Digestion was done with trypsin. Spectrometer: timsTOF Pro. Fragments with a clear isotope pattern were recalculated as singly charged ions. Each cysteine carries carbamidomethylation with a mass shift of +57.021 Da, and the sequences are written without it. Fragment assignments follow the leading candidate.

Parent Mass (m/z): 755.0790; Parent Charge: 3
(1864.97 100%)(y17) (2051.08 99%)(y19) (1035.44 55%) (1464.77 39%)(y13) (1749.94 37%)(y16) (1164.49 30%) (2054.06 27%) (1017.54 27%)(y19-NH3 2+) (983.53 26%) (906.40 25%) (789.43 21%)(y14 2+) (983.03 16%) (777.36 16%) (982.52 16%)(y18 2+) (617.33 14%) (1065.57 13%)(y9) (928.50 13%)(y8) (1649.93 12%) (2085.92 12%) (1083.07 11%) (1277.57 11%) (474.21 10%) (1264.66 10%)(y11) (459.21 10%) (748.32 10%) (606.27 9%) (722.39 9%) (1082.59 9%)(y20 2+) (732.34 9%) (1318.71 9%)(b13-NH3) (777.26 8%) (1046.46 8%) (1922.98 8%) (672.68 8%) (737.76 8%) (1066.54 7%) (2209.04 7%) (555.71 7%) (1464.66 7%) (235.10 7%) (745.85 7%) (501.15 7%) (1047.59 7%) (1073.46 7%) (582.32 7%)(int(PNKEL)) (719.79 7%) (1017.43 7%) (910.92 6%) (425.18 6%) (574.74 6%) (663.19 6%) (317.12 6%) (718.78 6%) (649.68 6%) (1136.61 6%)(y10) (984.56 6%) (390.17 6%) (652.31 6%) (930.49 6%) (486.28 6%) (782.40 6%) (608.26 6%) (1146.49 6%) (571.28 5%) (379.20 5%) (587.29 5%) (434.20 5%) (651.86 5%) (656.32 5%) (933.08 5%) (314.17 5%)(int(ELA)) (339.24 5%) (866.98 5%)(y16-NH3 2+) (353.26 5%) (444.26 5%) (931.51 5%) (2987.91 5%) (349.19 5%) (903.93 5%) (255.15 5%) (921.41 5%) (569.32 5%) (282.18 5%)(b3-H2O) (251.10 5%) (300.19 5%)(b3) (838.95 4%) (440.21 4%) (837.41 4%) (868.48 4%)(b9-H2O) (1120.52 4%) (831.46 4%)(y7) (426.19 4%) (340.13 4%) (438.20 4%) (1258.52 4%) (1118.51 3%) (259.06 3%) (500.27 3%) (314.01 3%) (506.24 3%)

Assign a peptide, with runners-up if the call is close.
VLSVDTALSIQAHPNKELAEK [99%]

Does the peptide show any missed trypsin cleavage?
1: after K16.